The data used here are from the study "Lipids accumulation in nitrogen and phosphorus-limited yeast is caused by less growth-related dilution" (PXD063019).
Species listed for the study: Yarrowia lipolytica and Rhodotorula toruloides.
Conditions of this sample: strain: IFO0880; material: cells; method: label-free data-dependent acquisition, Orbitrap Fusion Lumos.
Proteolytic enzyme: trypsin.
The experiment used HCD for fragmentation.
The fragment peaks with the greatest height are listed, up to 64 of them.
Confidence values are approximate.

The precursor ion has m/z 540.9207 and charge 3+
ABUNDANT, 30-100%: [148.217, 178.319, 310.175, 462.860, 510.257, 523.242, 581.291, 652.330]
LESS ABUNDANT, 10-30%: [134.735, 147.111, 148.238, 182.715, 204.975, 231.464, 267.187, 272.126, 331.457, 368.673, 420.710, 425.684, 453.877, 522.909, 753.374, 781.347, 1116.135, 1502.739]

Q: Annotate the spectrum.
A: 147.111 (y1); 310.175 (y2); 368.673 (y7-NH3++); 420.710 (y8++); 425.684 (b8-H2O++); 510.257 (y4); 581.291 (y5); 652.330 (y6); 753.374 (y7); 781.347 (b7)

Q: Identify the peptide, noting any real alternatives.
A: {"QPHETTSSTAAAEYK": 0.99}

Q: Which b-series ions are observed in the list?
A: b7.

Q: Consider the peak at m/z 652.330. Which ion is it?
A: That peak, m/z 652.330, is y6: the last 6 residues (AAAEYK), charge 1+.

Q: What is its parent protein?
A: Small subunit of acetolactate synthase-domain containing protein (FGENESH: predicted gene_11.97, A0A0K3CMP7, Rhodotorula toruloides), residues 51 to 65.

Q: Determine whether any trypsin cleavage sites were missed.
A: It has none.